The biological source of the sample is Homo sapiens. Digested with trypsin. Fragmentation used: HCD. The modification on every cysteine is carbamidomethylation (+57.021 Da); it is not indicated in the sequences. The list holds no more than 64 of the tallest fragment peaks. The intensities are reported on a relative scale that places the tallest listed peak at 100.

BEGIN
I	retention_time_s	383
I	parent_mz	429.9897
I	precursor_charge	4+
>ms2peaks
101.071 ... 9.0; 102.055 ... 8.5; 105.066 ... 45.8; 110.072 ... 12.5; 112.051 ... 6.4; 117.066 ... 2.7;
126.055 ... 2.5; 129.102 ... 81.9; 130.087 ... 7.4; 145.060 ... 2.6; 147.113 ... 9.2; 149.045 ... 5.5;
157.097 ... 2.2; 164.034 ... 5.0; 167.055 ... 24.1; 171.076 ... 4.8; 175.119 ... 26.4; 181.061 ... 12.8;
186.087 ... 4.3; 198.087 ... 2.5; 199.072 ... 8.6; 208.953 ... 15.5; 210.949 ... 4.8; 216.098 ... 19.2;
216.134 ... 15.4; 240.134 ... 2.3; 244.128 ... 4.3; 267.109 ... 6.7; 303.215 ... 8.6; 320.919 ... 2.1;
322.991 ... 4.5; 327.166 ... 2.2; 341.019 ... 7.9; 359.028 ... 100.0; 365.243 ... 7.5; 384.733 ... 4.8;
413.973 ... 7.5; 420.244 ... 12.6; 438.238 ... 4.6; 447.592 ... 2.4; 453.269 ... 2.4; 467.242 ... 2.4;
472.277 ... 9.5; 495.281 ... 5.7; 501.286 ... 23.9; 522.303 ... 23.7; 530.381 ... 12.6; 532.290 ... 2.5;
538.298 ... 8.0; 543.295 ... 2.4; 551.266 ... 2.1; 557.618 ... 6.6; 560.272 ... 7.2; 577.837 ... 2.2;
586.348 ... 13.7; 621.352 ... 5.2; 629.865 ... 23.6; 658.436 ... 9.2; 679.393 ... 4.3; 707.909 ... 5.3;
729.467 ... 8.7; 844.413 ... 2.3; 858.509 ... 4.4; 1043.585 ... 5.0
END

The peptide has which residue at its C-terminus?
Arginine (R).

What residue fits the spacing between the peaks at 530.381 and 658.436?
The residue matching the gap of 128.055 is glutamine (Q), residue mass 128.059.

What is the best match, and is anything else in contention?
SQSGVSKGQEAQVKKR (99%)

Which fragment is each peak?
175.119 y1 | 303.215 y2 | 530.381 y4 | 658.436 y5 | 729.467 y6 | 365.243 y6^2+ | 858.509 y7 | 1043.585 y9 | 522.303 y9^2+ | 586.348 y10^2+ | 629.865 y11^2+ | 420.244 y11^3+ | 679.393 y12^2+ | 453.269 y12^3+ | 707.909 y13^2+ | 472.277 y13^3+ | 501.286 y14^3+ | 216.098 b2 | 577.837 y10-NH3^2+ | 621.352 y11-NH3^2+ | 198.087 b2-H2O | 199.072 b2-NH3 | 244.128 internal SGV | 101.071 Imm-Q | 102.055 Imm-E

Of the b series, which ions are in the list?
b2.

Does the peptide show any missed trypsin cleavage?
3, on the C-terminal side of K7, K14 and K15.